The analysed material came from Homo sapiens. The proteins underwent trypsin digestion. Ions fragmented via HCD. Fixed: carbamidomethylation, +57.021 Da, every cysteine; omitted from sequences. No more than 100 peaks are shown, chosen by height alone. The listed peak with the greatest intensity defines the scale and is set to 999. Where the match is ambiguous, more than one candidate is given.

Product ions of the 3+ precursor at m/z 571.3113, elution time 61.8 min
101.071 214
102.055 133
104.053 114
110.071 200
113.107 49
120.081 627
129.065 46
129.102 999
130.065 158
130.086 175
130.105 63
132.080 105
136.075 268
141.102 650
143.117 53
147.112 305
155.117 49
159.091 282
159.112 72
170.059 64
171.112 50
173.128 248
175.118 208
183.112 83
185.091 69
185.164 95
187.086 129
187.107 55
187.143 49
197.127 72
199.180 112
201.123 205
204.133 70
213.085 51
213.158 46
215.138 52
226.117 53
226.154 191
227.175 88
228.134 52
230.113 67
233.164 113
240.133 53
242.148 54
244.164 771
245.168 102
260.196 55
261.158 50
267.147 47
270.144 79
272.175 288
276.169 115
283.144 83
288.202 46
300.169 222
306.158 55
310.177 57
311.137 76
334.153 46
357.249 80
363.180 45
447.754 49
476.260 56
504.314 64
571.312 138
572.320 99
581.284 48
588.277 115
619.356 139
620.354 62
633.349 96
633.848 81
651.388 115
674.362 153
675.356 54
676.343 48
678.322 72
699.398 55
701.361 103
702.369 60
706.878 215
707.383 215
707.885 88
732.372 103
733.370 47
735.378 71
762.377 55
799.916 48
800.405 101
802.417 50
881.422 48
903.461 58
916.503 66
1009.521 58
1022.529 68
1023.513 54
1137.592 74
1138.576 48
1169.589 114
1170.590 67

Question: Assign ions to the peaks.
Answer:
101.07	imm Q
120.08	imm F
129.10	y1-H2O
130.09	y1-NH3
130.11	y1-H2O isotope
147.11	y1
159.09	imm W
226.15	y2-H2O
244.16	y2
245.17	y2 isotope
272.18	a2
300.17	b2
357.25	y3
447.75	y7++
504.31	y4
571.31	precursor+++
633.35	y10++
633.85	y10++ isotope
651.39	y5
706.88	y11++
707.38	y11++ isotope
707.89	y11++ 2nd isotope
799.92	y12++
800.41	b6-H2O
1009.52	y8
1137.59	y9

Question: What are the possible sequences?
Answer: LWFKQDDKFFLPK (firm, 99%)